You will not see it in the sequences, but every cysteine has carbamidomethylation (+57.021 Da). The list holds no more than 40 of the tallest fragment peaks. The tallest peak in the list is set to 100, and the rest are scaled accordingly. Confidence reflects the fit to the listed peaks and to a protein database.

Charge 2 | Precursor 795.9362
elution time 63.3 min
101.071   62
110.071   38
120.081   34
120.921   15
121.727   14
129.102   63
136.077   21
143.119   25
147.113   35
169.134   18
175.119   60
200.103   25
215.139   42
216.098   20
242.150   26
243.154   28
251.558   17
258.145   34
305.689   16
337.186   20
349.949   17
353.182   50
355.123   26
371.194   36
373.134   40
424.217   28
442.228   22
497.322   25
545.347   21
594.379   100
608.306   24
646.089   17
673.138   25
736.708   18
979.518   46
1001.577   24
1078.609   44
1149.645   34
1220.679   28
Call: ELQAAVEQQPPPRK, confident, 99%
Modifications: none
Monoisotopic mass: 1589.8526 Da
Error: +3.3 ppm
Matched intensity: 52%
Protein match: GTPase Der (der, Q7WHN4)
Species: Bordetella bronchiseptica
Peak annotations: 147.113 (y1); 497.322 (y4); 594.379 (y5); 979.518 (y8); 1078.609 (y9); 1149.645 (y10); 1220.679 (y11); 371.194 (b3); 442.228 (b4); 129.102 (y1-H2O); 353.182 (b3-H2O); 424.217 (b4-H2O); 215.139 (a2); 242.150 (int. AAV); 101.071 (immonium Q)

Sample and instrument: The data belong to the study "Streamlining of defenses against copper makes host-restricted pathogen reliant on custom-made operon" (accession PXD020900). The sample was obtained from Bordetella bronchiseptica. The sample: material: cells; medium: Stainer-Scholte medium. Digestion protease: trypsin. The experiment used Q Exactive as its mass spectrometer.